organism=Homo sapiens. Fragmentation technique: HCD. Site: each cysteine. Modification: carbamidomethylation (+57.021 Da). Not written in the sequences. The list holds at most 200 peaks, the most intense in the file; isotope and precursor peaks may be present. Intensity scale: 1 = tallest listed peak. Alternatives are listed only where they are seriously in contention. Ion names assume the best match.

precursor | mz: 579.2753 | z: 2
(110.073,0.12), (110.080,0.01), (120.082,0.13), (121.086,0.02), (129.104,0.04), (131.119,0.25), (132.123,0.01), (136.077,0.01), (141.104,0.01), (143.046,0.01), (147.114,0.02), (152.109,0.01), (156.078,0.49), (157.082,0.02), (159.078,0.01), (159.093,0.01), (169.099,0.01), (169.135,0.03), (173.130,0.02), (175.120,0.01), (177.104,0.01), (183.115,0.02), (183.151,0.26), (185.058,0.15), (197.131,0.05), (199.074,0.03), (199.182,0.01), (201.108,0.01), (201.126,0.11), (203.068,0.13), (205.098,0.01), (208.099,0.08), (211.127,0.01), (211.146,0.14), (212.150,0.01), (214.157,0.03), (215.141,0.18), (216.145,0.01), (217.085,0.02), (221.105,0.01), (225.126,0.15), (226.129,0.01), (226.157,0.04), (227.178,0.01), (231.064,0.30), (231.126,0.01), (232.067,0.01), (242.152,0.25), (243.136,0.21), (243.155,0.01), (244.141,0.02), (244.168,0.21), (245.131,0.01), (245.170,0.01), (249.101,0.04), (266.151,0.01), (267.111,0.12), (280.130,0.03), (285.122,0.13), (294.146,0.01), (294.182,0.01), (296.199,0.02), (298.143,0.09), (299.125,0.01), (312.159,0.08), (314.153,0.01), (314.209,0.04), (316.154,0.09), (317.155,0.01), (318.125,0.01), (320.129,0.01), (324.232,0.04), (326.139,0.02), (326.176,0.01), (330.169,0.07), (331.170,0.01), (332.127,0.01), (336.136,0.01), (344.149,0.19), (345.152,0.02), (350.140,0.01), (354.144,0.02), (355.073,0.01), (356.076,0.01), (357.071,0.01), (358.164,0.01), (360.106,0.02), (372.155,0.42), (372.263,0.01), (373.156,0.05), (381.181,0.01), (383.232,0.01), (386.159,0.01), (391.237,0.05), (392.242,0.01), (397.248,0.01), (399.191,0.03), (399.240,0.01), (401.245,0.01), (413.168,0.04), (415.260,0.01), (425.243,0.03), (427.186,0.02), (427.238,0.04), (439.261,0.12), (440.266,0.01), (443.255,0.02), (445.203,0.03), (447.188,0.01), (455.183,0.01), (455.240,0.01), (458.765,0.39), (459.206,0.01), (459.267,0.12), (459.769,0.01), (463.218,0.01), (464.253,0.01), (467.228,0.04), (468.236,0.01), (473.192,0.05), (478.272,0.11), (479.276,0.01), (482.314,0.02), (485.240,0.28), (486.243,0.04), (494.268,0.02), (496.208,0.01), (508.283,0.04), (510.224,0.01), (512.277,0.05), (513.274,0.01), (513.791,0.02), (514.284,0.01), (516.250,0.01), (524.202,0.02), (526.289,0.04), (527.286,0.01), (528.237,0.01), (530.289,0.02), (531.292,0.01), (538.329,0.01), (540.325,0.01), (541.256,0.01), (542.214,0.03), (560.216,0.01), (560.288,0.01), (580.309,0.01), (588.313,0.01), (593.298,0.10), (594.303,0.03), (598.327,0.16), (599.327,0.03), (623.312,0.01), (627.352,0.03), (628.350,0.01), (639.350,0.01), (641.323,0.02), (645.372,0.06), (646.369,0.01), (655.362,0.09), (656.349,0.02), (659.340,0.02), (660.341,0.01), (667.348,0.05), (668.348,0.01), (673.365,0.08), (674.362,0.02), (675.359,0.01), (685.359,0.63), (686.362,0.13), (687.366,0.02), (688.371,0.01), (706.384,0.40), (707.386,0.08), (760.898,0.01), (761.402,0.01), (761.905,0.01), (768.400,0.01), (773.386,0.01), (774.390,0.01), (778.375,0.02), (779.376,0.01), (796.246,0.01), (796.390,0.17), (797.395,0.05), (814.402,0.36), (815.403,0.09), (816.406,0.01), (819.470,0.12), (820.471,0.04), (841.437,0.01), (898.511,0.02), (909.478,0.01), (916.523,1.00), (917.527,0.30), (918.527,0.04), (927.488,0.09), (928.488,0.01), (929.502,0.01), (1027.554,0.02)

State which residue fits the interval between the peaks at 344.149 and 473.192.
The step is 129.043; glutamate (E) has residue mass 129.043 and matches it.

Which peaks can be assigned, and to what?
110.07: imm H, 156.08: y1, 157.08: y1 iso1, 203.07: a2, 231.06: b2, 232.07: b2 iso1, 267.11: y2-H2O, 285.12: y2, 296.20: SLL-H2O internal, 312.16: LES-H2O internal, 314.21: SLL internal, 316.15: a3, 317.16: a3 iso1, 326.14: b3-H2O, 330.17: LES internal, 331.17: LES internal iso1, 344.15: b3, 345.15: b3 iso1, 354.14: y3-H2O, 358.16: DLE internal, 372.16: y3, 373.16: y3 iso1, 401.25: SLLS internal, 443.26: LESL internal, 455.18: b4-H2O, 455.24: y8-H2O²⁺, 467.23: y4-H2O, 473.19: b4, 485.24: y4, 486.24: y4 iso1, 542.21: b5-H2O, 598.33: y5, 599.33: y5 iso1, 667.35: y6-H2O, 668.35: y6-H2O iso1, 685.36: y6, 686.36: y6 iso1, 687.37: y6 iso2, 688.37: y6 iso3, 796.39: y7-H2O, 797.40: y7-H2O iso1, 814.40: y7, 815.40: y7 iso1, 816.41: y7 iso2, 909.48: y8-H2O, 927.49: y8, 928.49: y8 iso1

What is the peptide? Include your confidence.
DDLESLLSEH - confident
Likely interfering peptide: LQPILDSFPK (2+, m/z 579.33): 147.11: y1, 242.15: b2, 244.17: y2, 391.24: y3, 478.27: y4, 593.30: y5, 706.38: y6, 819.47: y7, 916.52: y8